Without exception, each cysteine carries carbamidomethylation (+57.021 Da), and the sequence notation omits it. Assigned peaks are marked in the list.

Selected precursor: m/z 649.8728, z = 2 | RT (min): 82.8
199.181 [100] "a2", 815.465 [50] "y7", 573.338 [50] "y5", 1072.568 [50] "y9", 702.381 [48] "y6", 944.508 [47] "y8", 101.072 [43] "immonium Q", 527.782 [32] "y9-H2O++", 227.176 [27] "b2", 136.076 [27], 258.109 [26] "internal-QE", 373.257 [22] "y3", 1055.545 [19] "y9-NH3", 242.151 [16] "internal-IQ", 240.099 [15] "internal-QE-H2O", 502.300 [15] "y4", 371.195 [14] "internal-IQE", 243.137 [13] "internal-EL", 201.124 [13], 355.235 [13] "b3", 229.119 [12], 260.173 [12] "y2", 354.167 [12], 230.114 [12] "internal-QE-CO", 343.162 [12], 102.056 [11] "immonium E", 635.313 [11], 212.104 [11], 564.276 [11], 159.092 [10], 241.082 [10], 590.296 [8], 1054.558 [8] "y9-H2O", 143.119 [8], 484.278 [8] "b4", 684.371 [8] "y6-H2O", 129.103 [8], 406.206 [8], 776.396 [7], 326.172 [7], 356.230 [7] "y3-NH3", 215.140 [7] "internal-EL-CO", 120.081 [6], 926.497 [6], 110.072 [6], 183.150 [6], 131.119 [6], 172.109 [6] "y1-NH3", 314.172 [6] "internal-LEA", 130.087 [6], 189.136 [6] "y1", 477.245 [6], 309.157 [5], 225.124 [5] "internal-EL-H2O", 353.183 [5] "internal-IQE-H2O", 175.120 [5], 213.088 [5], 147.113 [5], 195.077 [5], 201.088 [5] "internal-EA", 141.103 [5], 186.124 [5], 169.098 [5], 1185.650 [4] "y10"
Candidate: IIQELEAELAR[Methyl] 90%
Modifications: methylation on R11; Formula: C57H99N15O19; Calculated monoisotopic mass: 1297.7242 Da; Precursor error: +5.3 ppm; Share of listed intensity explained: 74%; Backbone bonds with an ion: 10 of 10; Organism: Kuenenia stuttgartiensis; Neutral mass: 1297.731 Da

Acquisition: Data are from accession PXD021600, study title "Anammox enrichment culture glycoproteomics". Species in the dataset: Candidatus Kuenenia stuttgartensis and Candidatus Brocadia sapporoensis. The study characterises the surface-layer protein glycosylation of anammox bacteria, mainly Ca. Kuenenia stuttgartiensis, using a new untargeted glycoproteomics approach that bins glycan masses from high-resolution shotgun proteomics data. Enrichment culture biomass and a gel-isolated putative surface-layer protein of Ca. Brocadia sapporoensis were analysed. Recorded for this sample: material: enrichment culture biomass. enzyme=trypsin. Which instrument and fragmentation? Q Exactive and HCD.